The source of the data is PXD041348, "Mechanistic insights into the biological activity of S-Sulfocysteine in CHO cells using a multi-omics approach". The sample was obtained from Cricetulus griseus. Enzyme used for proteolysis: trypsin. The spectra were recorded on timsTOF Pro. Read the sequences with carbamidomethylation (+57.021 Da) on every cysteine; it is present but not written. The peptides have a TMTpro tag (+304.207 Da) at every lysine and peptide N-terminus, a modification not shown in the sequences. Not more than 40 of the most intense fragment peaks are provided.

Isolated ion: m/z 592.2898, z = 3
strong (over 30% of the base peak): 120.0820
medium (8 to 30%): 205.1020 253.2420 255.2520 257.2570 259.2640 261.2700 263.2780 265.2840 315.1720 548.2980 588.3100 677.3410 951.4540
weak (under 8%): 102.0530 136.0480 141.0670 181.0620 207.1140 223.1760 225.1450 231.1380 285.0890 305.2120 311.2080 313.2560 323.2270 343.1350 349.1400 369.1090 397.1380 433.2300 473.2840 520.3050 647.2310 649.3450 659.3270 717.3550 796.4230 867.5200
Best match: ENEFSFEDNAIR (99%)
Modifications: only the fixed ones; Calculated monoisotopic mass: 1773.8494 Da; Precursor error: -1.0 ppm; Backbone bonds with an ion: 6 of 11; Observed mass: 1773.848 Da; Order not fixed by the main ion series: E1-N2, S5-F6, N9-R12
Peaks accounted for: {"imm. F": 120.0820, "cleaved tag": 305.2120, "y4": 473.2840, "a2": 520.3050, "b2": 548.2980, "y5": 588.3100, "a3": 649.3450, "b3-H2O": 659.3270, "b3": 677.3410, "y6": 717.3550, "y8": 951.4540}